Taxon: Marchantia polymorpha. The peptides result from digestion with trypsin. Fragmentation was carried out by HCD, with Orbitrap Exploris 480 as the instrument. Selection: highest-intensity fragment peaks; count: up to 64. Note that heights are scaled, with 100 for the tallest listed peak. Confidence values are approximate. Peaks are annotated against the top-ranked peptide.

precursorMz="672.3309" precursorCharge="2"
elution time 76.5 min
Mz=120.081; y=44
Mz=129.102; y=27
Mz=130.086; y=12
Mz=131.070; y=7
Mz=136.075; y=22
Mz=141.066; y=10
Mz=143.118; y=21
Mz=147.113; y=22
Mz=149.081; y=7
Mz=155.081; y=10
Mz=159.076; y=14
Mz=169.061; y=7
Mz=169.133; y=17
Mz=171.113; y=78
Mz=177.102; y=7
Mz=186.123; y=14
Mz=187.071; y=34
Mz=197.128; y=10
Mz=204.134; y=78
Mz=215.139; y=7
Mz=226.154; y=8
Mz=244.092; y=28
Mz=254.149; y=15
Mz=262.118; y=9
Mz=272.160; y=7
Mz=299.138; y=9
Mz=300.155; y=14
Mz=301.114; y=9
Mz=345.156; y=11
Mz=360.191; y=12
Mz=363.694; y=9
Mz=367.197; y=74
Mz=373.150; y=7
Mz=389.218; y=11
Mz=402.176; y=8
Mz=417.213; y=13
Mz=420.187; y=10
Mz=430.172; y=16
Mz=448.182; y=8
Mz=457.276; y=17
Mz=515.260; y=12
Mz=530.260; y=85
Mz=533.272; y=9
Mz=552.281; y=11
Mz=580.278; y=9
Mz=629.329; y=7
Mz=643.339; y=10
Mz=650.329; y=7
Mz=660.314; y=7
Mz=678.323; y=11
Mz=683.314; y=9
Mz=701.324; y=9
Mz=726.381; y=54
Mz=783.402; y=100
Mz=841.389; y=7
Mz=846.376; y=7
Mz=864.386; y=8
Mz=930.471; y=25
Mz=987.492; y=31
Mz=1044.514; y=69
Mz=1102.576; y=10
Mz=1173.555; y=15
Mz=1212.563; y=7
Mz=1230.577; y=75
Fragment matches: 147.113 y1 +K, 204.134 y2 +G, 367.197 y3 +Y, 530.260 y4 +Y, 629.329 y5 +V, 726.381 y6 +P, 363.694 y6²⁺, 783.402 y7 +G, 930.471 y8 +F, 987.492 y9 +G, 1044.514 y10 +G, 1173.555 y11 +E, 1230.577 y12 +G, 171.113 b2 +IG, 300.155 b3 +E, 129.102 y1-H2O, 130.086 y1-NH3, 186.123 y2-H2O, 1212.563 y12-H2O, 143.118 a2, 272.160 a3, 155.081 int(GP), 159.076 int(GE-CO), 169.061 int(GE-H2O), 169.133 int(PV-CO), 187.071 int(GE), 197.128 int(PV), 244.092 int(GEG), 254.149 int(GPV), 262.118 int(GGF), 301.114 int(GEGG), 360.191 int(PVY), 417.213 int(GPVY), 580.278 int(PVYYG), 120.081 Imm-F, 136.075 Imm-Y
Peptide candidates: {"IGEGGFGPVYYGK": "99%"}
Mods: none
Calculated monoisotopic mass: 1342.6558 Da
Mass error: -6.3 ppm
Backbone bonds with an ion: 12 of 12
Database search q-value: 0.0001